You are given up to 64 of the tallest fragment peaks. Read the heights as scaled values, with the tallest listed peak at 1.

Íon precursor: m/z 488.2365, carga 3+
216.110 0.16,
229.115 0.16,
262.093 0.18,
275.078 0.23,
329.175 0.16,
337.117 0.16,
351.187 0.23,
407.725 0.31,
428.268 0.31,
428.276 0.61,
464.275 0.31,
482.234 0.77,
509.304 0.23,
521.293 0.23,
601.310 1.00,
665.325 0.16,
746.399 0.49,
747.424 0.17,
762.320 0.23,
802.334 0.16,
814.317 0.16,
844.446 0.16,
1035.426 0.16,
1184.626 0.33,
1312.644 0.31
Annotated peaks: y3 = 428.276; y6^2+ = 351.187; y7^2+ = 407.725; y8^2+ = 464.275; y9^2+ = 521.293; y10^2+ = 601.310; b6 = 762.320; b9 = 1035.426; b7-17 = 802.334; prec-18^3+ = 482.234
Plausible peptides:
* C[Carbamidomethyl]TC[Carbamidomethyl]NLLGTDPRR | 99%
Chemical formula: C57H99N21O20S2 | Mass error: +4.1 ppm | Share of listed intensity explained: 55% | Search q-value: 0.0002 | Protein's organism: Mus musculus

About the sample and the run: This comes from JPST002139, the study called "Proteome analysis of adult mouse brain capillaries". Organism of origin: Mus musculus. Sample details: time: adult. Proteolytic enzyme: trypsin. MS instrument: TripleTOF 5600.